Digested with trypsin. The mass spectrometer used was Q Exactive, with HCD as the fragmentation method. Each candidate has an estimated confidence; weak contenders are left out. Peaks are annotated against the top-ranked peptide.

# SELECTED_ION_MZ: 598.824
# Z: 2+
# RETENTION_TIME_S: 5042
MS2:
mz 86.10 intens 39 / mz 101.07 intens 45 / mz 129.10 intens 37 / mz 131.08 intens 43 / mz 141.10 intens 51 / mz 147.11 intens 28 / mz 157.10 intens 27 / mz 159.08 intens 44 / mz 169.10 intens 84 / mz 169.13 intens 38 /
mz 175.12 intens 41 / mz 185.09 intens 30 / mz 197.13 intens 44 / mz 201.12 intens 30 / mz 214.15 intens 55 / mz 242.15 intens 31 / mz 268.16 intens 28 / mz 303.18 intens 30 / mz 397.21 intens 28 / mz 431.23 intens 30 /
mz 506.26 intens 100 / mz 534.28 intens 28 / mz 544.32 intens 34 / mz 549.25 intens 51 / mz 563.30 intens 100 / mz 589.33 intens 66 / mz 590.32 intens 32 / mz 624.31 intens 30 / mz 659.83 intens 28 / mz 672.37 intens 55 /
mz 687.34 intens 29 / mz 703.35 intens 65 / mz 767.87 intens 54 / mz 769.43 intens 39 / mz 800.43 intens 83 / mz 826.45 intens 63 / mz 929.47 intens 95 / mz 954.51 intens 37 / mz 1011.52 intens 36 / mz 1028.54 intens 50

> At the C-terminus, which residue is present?
It is arginine (R).

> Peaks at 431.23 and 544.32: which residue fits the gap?
Observed difference: 113.09. Matching residue: leucine or isoleucine (L/I). Residue mass: 113.08.

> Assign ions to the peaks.
y1 +R (175.12) | y3 +AG (303.18) | y4 +Q (431.23) | y5 +L (544.32) | y6 +Q (672.37) | y7 +Q (800.43) | y8 +E (929.47) | y9 +V (1028.54) | y10(2+) +P (563.30) | b2 +AP (169.10) | b3 +V (268.16) | b4 +E (397.21) | y9-NH3 (1011.52) | y9-NH3(2+) (506.26) | a2 (141.10) | internal PV-CO (169.13) | internal PV (197.13) | internal QL-CO (214.15) | internal QL (242.15) | imm. L/I (86.10) | imm. Q (101.07)

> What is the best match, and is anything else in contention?
APVEQQLQAGR (confidence 99%)